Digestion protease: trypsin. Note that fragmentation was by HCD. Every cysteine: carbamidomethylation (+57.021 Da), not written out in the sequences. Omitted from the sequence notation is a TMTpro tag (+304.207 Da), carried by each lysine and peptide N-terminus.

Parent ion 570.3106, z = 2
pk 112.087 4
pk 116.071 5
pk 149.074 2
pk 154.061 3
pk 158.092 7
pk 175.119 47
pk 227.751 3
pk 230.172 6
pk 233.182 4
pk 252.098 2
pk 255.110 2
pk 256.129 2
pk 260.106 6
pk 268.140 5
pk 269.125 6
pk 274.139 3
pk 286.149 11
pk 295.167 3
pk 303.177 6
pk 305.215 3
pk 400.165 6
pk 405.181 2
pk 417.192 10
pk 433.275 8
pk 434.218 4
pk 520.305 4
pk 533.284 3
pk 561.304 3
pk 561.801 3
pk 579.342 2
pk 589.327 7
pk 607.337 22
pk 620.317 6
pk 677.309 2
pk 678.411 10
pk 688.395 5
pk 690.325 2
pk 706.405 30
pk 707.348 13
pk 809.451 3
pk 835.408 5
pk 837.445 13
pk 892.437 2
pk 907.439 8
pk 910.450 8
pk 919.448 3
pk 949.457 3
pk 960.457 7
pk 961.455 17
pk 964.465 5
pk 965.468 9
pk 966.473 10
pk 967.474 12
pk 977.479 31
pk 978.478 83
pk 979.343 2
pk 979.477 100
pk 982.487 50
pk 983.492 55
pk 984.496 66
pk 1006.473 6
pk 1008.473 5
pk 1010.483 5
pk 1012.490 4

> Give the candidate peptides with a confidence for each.
- QSSVMQR | near certain

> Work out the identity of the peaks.
112.09  R-NH3 immonium
158.09  y1-NH3
175.12  y1
256.13  int SSV-H2O
274.14  int SSV
286.15  y2-NH3
303.18  y2
305.22  whole tag
405.18  int SSVM
417.19  y3-NH3
433.28  b1
434.22  y3
520.31  b2
533.28  y4
561.30  p-H2O^2
561.80  p-NH3^2
579.34  a3
589.33  b3-H2O
607.34  b3
620.32  y5
678.41  a4
688.40  b4-H2O
690.33  y6-NH3
706.41  b4
707.35  y6
809.45  a5
837.45  b5